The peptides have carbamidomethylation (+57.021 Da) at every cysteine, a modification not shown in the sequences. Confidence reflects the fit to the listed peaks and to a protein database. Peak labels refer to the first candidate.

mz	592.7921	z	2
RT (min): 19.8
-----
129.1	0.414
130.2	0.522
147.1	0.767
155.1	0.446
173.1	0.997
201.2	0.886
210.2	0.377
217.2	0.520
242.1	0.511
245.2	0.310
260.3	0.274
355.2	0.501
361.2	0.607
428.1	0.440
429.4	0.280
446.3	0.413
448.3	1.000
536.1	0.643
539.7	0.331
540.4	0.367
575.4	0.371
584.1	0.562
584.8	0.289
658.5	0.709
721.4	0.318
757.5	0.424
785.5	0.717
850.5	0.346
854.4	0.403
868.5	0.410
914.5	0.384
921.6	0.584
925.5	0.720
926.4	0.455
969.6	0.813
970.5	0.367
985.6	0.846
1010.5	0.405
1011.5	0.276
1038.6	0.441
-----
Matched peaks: y9 969.6, y1 147.1, b9 925.5, y10(2+) 536.1, p-H2O(2+) 584.1, b9 isotope 926.4, b10 1038.6, y1-H2O 129.1, y8 868.5, b8 854.4, y9 isotope 970.5, y2 260.3
Putative IDs:
  NTTGVTEEALK plus a sodium ion in place of a proton (+21.982 Da), site not determined	90%
From protein: Spectrin alpha chain, non-erythrocytic 1 (SPTAN1, Q13813) | Taxon: Homo sapiens

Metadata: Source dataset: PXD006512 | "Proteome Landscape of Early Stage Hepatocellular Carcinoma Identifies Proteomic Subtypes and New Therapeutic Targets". The sample was sourced from Homo sapiens. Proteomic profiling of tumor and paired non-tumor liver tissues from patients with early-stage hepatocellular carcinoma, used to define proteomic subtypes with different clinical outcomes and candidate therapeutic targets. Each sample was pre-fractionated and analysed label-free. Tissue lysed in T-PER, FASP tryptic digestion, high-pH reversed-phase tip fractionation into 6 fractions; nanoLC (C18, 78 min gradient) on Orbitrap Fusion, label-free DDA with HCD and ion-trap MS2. Digest: trypsin. The measurements used Orbitrap Fusion as the mass spectrometer and HCD for fragmentation. Fragments were measured at unit resolution, so match them within 0.5 m/z.